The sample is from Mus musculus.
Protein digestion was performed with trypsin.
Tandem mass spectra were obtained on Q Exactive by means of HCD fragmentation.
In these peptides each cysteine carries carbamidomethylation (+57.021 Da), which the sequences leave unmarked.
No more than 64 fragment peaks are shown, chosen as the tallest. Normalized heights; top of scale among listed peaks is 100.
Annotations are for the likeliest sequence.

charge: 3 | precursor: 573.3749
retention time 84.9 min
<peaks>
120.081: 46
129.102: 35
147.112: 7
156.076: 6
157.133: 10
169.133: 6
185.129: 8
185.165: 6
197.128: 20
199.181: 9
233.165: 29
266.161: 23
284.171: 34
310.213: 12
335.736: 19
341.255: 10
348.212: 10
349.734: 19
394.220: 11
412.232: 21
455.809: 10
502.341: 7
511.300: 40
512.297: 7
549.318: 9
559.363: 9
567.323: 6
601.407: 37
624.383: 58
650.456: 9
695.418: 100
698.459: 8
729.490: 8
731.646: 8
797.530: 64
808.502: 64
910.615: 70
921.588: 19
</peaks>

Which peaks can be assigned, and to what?
147.112 (y(1) +K); 284.171 (y(2) +H); 412.232 (y(3) +Q); 511.300 (y(4) +V); 624.383 (y(5) +I); 695.418 (y(6) +A); 348.212 (y(6)^2); 808.502 (y(7) +L); 921.588 (y(8) +L); 559.363 (y(10)^2 +PV); 729.490 (y(13)^2 +KLV); 502.341 (b(4)); 601.407 (b(5) +V); 698.459 (b(6) +P); 349.734 (b(6)^2); 797.530 (b(7) +V); 910.615 (b(8) +L); 455.809 (b(8)^2); 129.102 (y(1)-H2O); 266.161 (y(2)-H2O); 394.220 (y(3)-H2O); 233.165 (a(2)); 157.133 (internal LA-CO); 169.133 (internal VP-CO); 185.129 (internal LA); 197.128 (internal VP); 310.213 (internal LVP); 341.255 (internal KLV); 120.081 (immonium F)

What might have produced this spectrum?
FLKLVPVLLAIVQHK, 99%

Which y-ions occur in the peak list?
y1, y2, y3, y4, y5, y6, y7, y8, y10 and y13.

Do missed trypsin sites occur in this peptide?
Yes, 1; the enzyme did not cut after K3.

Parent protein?
HEAT repeat-containing protein 1 (Heatr1, G3X9B1), residues 1640 to 1654.